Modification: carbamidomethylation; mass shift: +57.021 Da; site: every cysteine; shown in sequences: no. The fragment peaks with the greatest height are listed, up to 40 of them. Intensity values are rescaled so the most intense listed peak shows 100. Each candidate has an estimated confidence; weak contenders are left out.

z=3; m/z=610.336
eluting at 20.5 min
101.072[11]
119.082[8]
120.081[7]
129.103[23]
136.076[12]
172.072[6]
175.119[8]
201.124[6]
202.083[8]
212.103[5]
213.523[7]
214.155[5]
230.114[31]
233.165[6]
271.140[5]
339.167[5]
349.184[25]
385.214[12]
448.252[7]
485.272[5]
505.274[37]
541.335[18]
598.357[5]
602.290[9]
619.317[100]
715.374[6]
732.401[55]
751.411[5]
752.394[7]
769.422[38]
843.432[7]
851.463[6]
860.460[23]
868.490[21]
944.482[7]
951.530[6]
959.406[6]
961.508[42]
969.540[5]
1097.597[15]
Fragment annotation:
175.12 → y1 +R
349.18 → y3 +SS
448.25 → y4 +V
505.27 → y5 +G
619.32 → y6 +N
732.40 → y7 +I
860.46 → y8 +Q
961.51 → y9 +T
541.34 → b5
598.36 → b6 +G
769.42 → b8 +NG
385.21 → b8++
868.49 → b9 +V
969.54 → b10 +T
485.27 → b10++
1097.60 → b11 +Q
602.29 → y6-NH3
715.37 → y7-NH3
843.43 → y8-NH3
944.48 → y9-NH3
751.41 → b8-H2O
752.39 → b8-NH3
851.46 → b9-NH3
951.53 → b10-H2O
172.07 → internal GN
201.12 → internal VT
212.10 → internal TQ-H2O
230.11 → internal TQ
271.14 → internal VGN
101.07 → Q immonium
Putative IDs:
  KLEAVGNGVTQINGVSSR [high, 99%]
PTMs: none; Molecular formula: C76H133N25O27; Calculated monoisotopic mass: 1827.9803 Da; Explained intensity: 86%; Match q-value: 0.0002; Precursor neutral mass: 1827.986 Da; Specificity: one end was not made by the enzyme; Order not shown by the fragments: K1-V5, N7-G8

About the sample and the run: Sample origin: Legionella pneumophila. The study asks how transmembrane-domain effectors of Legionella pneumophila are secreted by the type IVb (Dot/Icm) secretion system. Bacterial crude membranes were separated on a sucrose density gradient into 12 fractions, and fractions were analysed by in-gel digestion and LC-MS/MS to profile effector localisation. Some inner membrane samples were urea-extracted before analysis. Proteins were digested with trypsin. Instrument = Q Exactive; fragmentation = HCD.